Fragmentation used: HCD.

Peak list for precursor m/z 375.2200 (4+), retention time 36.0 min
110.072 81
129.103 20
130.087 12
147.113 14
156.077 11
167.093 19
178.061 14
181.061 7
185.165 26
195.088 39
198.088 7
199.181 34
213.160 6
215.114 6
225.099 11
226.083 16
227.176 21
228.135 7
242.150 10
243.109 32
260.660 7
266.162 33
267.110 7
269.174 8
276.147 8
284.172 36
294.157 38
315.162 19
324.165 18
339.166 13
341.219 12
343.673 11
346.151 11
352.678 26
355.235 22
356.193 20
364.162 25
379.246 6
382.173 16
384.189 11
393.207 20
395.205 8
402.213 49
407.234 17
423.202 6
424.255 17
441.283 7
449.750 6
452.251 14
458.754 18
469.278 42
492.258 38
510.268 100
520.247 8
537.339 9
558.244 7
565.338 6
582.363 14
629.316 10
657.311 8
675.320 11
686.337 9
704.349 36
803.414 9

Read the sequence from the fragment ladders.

The precursor appears at m/z 375.2200 with charge 4+; its neutral mass is 1496.851 Da.

y series, C-terminal residue first, counted from water plus a proton (19.018):
y1 147.113: +128.095 = K
y2 284.172: +137.059 = H
y4 510.268: +226.096 = a gap, perhaps E + P
y6 704.349: +194.081 = a gap, perhaps G + H
y7 803.414: +99.065 = V
Mass difference, last y ion to MH+: 694.44 = a stretch that the mass alone does not identify

b series, N-terminal end first, starting from the mass of a proton (1.007):
b2 227.176: +226.169 = perhaps L/I + L/I
b3 355.235: +128.059 = Q
b4 469.278: +114.043 = N
b5 582.363: +113.085 = L/I

Across the two ladders, b 582.363 to the complement of y 803.414: 113.09 = L/I

Reading, N- to C-terminus: [gap 226.169]QNLLV[gap 194.081][gap 226.096]HK (unresolved stretches are given as masses). Read L as L or I.

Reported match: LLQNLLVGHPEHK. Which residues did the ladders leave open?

226.169 Da is LL, whose residues add up to 226.168.
194.081 Da is GH, whose residues add up to 194.080.
226.096 Da is PE, whose residues add up to 226.095.
Total: 1496.846 Da calculated, 1496.851 Da from the precursor.

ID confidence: 99%
Fragment assignments: imm(H) = 110.072 | y1-18 = 129.103 | y1-17 = 130.087 | y1 = 147.113 | int(GH-28) = 167.093 | int(LV-28) = 185.165 | int(GH) = 195.088 | a2 = 199.181 | int(LV) = 213.160 | int(QN-28) = 215.114 | b2 = 227.176 | int(NL) = 228.135 | int(LQ) = 242.150 | int(QN) = 243.109 | y2-18 = 266.162 | int(EH) = 267.110 | y2 = 284.172 | int(VGH) = 294.157 | y5-18(2+) = 315.162 | y5(2+) = 324.165 | int(NLL) = 341.219 | y6-18(2+) = 343.673 | int(HPE-18) = 346.151 | y6(2+) = 352.678 | b3 = 355.235 | int(LQN) = 356.193 | int(HPE) = 364.162 | y7-18(2+) = 393.207 | y3-18 = 395.205 | y7(2+) = 402.213 | a4 = 441.283 | y8-18(2+) = 449.750 | b4-17 = 452.251 | y8(2+) = 458.754 | b4 = 469.278 | y4-18 = 492.258 | y4 = 510.268 | b5-17 = 565.338 | b5 = 582.363 | y5-18 = 629.316 | y6-18 = 686.337 | y6 = 704.349 | y7 = 803.414